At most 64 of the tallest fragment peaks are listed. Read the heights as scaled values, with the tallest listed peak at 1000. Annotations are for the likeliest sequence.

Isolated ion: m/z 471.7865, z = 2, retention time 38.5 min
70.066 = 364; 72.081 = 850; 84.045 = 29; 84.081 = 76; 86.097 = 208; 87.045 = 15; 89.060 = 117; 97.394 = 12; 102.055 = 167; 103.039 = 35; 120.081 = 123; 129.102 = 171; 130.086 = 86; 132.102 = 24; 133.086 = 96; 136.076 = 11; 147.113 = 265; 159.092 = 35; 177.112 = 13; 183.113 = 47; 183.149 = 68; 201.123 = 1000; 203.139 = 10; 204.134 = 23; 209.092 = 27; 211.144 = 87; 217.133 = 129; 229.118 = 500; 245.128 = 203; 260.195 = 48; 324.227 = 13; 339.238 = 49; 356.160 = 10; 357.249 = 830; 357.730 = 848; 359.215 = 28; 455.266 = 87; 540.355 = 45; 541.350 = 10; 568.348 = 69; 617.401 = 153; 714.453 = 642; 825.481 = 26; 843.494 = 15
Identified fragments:
147.11  y1
260.20  y2
357.25  y3
617.40  y5
714.45  y6
357.73  y6²⁺
843.49  y7
229.12  b2
129.10  y1-H2O
130.09  y1-NH3
339.24  y3-H2O
825.48  y7-H2O
201.12  a2
183.15  internal LP-CO
211.14  internal LP
217.13  internal PF-CO
245.13  internal PF
324.23  internal LPL
455.27  internal PFLP
568.35  internal PFLPL
70.07  imm. P
72.08  imm. V
84.05  imm. E-H2O
84.08  imm. K-NH3
86.10  imm. L/I
102.06  imm. E
120.08  imm. F
Possible peptides:
- VEPFLPLK, probability 0.99
Formula: C47H75N9O11 | Precursor error: -0.2 ppm | Share of listed intensity explained: 93% | Protein: acylaminoacyl-peptidase (NEZAVI_LOCUS8065, A0A9P0MMM0) | Protein positions: 173-180 | Protein's organism: Nezara viridula | Precursor neutral mass: 941.558 Da

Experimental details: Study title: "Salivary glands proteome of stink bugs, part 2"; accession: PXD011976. Taxonomy: Nezara viridula. Cleaved with trypsin. Data were collected on Q Exactive Plus.